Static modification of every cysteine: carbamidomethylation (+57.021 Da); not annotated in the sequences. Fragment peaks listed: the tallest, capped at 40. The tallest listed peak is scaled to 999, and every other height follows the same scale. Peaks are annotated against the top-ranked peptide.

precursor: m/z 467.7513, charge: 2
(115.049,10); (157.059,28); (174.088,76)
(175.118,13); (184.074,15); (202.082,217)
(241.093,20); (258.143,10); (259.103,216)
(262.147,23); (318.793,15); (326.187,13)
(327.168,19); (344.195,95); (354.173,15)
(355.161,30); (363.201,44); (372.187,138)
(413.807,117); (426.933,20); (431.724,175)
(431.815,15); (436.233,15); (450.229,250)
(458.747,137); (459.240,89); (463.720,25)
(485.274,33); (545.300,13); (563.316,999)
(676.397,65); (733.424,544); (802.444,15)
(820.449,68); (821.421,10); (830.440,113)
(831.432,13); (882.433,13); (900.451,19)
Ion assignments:
mz,ion
175.118,y1 +R
262.147,y2 +S
363.201,y3 +T
450.229,y4 +S
563.316,y5 +L
676.397,y6 +I
733.424,y7 +G
820.449,y8 +S
202.082,b2 +NS
259.103,b3 +G
372.187,b4 +I
485.274,b5 +L
545.300,y5-H2O
802.444,y8-H2O
184.074,b2-H2O
241.093,b3-H2O
354.173,b4-H2O
355.161,b4-NH3
174.088,a2
344.195,a4
458.747,parent-H2O++
459.240,parent-NH3++
258.143,int(SGI)
Peptide: NSGILSTSR [high, 99%]
Mods: none | Formula: C37H67N13O15 | Monoisotopic mass: 933.4880 Da | Error: +0.1 ppm | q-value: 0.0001 | From protein: Anther-specific protein (CEY00_Acc26450, A0A2R6PTH6) | Species: Actinidia chinensis | Neutral mass: 933.488 Da

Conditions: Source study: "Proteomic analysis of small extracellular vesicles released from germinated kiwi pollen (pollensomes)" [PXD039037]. The sample originates from Actinidia chinensis. Digestion protease: trypsin. The instrument in this experiment was TripleTOF 6600.